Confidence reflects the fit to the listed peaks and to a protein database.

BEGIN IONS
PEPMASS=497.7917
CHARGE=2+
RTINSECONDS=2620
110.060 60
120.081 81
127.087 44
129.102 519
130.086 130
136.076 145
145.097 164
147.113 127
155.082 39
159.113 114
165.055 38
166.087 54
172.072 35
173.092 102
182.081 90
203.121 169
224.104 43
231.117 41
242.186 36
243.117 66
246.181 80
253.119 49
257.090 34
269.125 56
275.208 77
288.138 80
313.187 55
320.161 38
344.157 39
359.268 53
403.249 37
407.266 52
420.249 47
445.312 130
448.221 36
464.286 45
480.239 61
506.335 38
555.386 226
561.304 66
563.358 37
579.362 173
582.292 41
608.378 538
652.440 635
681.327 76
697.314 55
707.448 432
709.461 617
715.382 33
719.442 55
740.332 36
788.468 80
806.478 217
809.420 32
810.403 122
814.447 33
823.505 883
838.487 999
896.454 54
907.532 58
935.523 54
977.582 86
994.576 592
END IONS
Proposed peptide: GVMVYGIKK - 99%
PTMs: none
Elemental formula: C46H79N11O11S
Theoretical neutral mass: 993.5681 Da
Error: +0.7 ppm
Share of listed intensity explained: 41%
Protein match: ATP synthase peripheral stalk subunit b, mitochondrial (ATP5PB, P24539)
Residues: 107-115
Observed mass: 993.569 Da
Fragment matches: 129.102 [a2]; 130.086 [y1-NH3]; 136.076 [immonium Y]; 147.113 [y1]; 275.208 [y2]; 288.138 [b3]; 320.161 [int. VYG]; 445.312 [y4]; 608.378 [y5]; 707.448 [y6]; 838.487 [y7]; 994.576 [precursor]
Likely co-fragmented peptide: ATNGPPVLVK, 2+, precursor 498.30. Ions: 173.092 [b2]; 246.181 [y2]; 344.157 [b4]; 359.268 [y3]; 555.386 [y5]; 652.440 [y6]; 709.461 [y7]; 823.505 [y8]

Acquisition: Sample origin: Homo sapiens. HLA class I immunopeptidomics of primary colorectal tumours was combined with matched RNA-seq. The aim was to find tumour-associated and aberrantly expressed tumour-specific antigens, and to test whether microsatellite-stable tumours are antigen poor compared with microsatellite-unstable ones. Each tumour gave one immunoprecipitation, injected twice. Recorded for this sample: material: primary tumor tissue (colon); clinical group: colorectal adenocarcinoma; extract: HLA class I peptides (W6/32 immunoprecipitation). Peptides analyzed as is, no protease digest. Acquisition instrument: Orbitrap Ascend.